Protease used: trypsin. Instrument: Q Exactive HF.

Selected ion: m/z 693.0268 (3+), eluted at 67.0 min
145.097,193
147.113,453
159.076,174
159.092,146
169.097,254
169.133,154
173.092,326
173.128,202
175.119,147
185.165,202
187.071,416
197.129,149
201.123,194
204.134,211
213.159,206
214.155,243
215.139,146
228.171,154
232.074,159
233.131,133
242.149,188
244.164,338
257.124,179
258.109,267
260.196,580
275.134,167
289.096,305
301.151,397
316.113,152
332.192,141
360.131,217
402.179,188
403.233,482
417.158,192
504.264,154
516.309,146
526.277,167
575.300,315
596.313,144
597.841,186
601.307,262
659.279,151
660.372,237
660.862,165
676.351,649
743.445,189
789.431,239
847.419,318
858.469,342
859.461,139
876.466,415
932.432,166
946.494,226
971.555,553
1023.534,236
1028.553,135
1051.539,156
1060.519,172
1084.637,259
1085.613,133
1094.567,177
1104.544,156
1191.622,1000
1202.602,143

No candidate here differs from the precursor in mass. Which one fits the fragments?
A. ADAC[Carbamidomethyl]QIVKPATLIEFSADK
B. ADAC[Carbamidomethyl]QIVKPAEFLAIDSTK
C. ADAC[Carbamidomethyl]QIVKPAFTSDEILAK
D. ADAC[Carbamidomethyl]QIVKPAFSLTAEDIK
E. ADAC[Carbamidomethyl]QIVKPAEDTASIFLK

(D)

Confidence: very strong, 99%
Fragment annotation:
147.113  y(1)
260.196  y(2)
504.264  y(4)
575.300  y(5)
676.351  y(6)
789.431  y(7)
876.466  y(8)
1023.534  y(9)
1094.567  y(10)
1191.622  y(11)
596.313  y(11)++
660.372  y(12)++
187.071  b(2)
258.109  b(3)
659.279  b(6)
601.307  b(11)++
159.076  a(2)
316.113  internal AED
360.131  internal AC[Carbamidomethyl]Q
402.179  internal C[Carbamidomethyl]QI
417.158  internal TAED